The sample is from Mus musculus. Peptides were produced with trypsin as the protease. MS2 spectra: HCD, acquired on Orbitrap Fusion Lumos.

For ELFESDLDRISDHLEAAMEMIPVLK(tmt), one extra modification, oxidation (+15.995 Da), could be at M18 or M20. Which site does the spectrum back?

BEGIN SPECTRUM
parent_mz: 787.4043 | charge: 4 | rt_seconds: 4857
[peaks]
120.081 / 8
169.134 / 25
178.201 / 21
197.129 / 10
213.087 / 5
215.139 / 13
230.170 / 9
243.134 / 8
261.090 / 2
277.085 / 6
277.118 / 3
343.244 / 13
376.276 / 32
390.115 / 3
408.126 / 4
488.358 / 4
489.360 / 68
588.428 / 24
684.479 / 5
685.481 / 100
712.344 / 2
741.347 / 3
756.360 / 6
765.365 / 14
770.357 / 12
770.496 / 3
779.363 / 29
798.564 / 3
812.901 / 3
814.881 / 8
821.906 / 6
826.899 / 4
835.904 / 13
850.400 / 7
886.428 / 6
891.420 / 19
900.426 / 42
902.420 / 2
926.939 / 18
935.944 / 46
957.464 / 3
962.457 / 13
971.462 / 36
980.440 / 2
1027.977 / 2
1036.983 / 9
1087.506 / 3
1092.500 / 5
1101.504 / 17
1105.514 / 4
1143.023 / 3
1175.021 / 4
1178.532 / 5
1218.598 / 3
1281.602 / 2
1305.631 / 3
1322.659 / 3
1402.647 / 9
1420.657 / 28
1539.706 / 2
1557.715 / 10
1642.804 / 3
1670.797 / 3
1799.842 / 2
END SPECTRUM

The modification lies on M20, hence ELFESDLDRISDHLEAAMEM(ox)IPVLK(tmt). Evidence: b18++ at 1036.983 and b19++ at 1101.504. Fits M20. Does not fit M18.

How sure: 99%
Peak annotations: {"immonium F": 120.08, "internal PV-CO": 169.13, "internal PV": 197.13, "a2": 215.14, "cleaved tag": 230.17, "b2": 243.13, "internal ME": 261.09, "internal EM(ox)": 277.09, "internal FE": 277.12, "y4++": 343.24, "y1": 376.28, "internal MEM(ox)-H2O": 390.12, "internal MEM(ox)": 408.13, "y2": 489.36, "y3": 588.43, "y4": 685.48, "b13-H2O++": 770.36, "b13++": 779.36, "y5": 798.56, "b14-H2O++": 826.90, "b14++": 835.90, "b15-H2O++": 891.42, "b15++": 900.43, "b16-H2O++": 926.94, "b16++": 935.94, "b17-H2O++": 962.46, "b17++": 971.46, "b18-H2O++": 1027.98, "b18++": 1036.98, "b9-H2O": 1087.51, "b19-H2O++": 1092.50, "b19++": 1101.50, "b9": 1105.51, "b20++": 1175.02, "b10": 1218.60, "b11": 1305.63, "b12-H2O": 1402.65, "b12": 1420.66, "b13-H2O": 1539.71, "b13": 1557.72, "a14": 1642.80, "b14": 1670.80, "b15": 1799.84}